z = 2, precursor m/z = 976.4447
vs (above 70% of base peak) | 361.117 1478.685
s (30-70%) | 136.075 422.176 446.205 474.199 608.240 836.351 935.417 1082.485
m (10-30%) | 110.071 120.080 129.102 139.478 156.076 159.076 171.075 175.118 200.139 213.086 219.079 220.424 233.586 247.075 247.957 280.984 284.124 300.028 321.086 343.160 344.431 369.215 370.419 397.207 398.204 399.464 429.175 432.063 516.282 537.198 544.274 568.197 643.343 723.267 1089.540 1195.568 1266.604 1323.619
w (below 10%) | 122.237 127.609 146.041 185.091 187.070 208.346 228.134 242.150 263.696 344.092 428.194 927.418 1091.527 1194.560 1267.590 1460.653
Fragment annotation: y1+ +H 156.076, y3+ +HE 422.176, y4+ +D 537.198, y5+ +A 608.240, y6+ +D 723.267, y7+ +I 836.351, y8+ +V 935.417, y9+ +F 1082.485, y10+ +L 1195.568, y11+ +A 1266.604, y13+ +PD 1478.685, b2+ +DM 247.075, b4+ +GG 361.117, b5+ +L 474.199, a2+ 219.079, a5+ 446.205, int(DA-CO) 159.076, int(PD-CO) 185.091, int(DA) 187.070, int(PD) 213.086, int(GGL) 228.134, int(PDA) 284.124, int(LPDA) 397.207, int(PDALF) 544.274, int(PDALFV) 643.343, immonium H 110.071, immonium F 120.080
Peptide: DMGGLPDALFVIDADHEH
Probability correct: 99%
Calculated mass: 1950.8782 Da
Error: -1.7 ppm
Backbone bonds with an ion: 13 of 17
Protein: Small ribosomal subunit protein uS2 (rpsB, P0A7V2)
Position in protein: 153-170
Neutral mass: 1950.875 Da
Termini: one end was not made by the enzyme

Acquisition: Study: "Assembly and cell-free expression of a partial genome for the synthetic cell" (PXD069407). The sample: material: cell-free expression reaction (PURE system); time: 16 h at 37 °C; extract: tryptic digest. Protease for the digest: trypsin. Mass spectrometer: Q Exactive.